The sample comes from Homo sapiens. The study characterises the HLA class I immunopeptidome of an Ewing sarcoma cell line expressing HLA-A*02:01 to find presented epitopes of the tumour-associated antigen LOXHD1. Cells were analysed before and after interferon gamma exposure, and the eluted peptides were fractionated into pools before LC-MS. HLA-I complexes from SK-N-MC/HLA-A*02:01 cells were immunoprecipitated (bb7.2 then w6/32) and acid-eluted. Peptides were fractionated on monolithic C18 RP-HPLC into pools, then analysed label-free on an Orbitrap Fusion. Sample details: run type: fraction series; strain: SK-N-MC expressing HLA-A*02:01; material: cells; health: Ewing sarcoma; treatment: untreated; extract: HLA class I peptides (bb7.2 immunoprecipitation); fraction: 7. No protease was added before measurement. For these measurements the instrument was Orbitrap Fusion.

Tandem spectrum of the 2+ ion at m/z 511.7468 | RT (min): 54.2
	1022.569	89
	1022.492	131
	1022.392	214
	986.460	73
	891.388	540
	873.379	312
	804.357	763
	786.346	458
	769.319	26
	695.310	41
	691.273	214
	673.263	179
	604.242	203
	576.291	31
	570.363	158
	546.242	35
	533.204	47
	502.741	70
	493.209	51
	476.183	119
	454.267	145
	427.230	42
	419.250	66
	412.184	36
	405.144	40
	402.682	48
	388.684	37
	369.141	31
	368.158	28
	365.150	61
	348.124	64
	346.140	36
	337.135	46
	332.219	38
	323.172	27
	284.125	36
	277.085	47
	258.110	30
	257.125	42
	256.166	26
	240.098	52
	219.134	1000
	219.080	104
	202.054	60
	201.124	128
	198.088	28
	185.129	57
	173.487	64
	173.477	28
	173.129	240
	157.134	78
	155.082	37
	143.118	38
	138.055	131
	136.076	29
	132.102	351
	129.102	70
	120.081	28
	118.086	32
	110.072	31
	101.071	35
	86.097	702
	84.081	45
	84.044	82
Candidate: AM[Oxidation]EQQSISI
Match probability: 60%
Could also be: AM[Oxidation]EQQSISL (prob. 40%)
I/L variants: identical fragment masses.
Precursor neutral mass: 1021.479 Da
Explained peaks, taking the likeliest candidate: {"132.102": "y1", "219.134": "y2", "332.219": "y3", "419.250": "y4", "219.080": "b2", "348.124": "b3", "476.183": "b4", "604.242": "b5", "691.273": "b6", "804.357": "b7", "891.388": "b8", "201.124": "y2-H2O", "155.082": "b2-CH4SO", "284.125": "b3-CH4SO", "412.184": "b4-CH4SO", "673.263": "b6-H2O", "786.346": "b7-H2O", "873.379": "b8-H2O", "502.741": "precursor-H2O^2+", "240.098": "int(EQ-H2O)", "257.125": "int(QQ)", "258.110": "int(EQ)", "277.085": "int(M[Oxidation]E)", "405.144": "int(M[Oxidation]EQ)", "533.204": "int(M[Oxidation]EQQ)", "84.044": "imm(E-H2O)", "86.097": "imm(L/I)", "101.071": "imm(Q)"}